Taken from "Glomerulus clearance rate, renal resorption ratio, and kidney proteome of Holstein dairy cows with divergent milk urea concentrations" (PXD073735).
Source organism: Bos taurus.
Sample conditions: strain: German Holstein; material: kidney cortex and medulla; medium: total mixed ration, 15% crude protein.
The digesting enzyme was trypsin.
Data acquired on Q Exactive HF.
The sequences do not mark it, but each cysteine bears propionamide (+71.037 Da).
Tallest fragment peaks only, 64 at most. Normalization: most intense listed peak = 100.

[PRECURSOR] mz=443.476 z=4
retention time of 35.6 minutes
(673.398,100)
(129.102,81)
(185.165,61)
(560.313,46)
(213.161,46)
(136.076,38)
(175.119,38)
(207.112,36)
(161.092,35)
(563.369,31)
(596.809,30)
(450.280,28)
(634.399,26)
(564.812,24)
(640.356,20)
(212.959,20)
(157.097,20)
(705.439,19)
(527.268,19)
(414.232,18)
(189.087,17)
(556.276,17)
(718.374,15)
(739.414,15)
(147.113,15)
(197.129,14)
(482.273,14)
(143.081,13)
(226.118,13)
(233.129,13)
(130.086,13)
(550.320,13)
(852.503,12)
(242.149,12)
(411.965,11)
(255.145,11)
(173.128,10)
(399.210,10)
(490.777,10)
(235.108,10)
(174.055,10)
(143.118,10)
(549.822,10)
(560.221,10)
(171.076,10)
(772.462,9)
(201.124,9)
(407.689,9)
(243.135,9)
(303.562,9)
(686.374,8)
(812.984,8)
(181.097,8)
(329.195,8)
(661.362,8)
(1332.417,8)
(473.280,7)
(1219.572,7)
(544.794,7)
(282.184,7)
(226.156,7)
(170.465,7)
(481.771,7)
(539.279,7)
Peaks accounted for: a2 at 161.092 | b2-H2O at 171.076 | y1 at 175.119 | b2 at 189.087 | y4²⁺ at 282.184 | y3 at 450.280 | y8²⁺ at 490.777 | y9-H2O²⁺ at 539.279 | y4 at 563.369 | y10-CH4SO²⁺ at 564.812 | y10²⁺ at 596.809 | y5 at 634.399 | y12-CH4SO²⁺ at 686.374 | y6 at 705.439 | y12²⁺ at 718.374
Shortlist:
1. TSFDKPDQM(ox)AALFKR: 99%
Modifications: oxidation on M9
Chemical formula: C78H123N21O24S
Monoisotopic mass: 1769.8771 Da
Protein: Nck-associated protein 1 (NCKAP1, A0A3Q1MWL3)
Residues: 887-901
Measured neutral mass: 1769.875 Da
Order taken from the database: T1-S2, D4-K5, P6-D7, Q8-M9, F13-K14
Apparently also in the isolation window: SPYQLVLQHSR, charge 3, m/z 443.24; its peaks: y3 at 399.210 | y4 at 527.268 | y5 at 640.356 | y6 at 739.414 | y7 at 852.503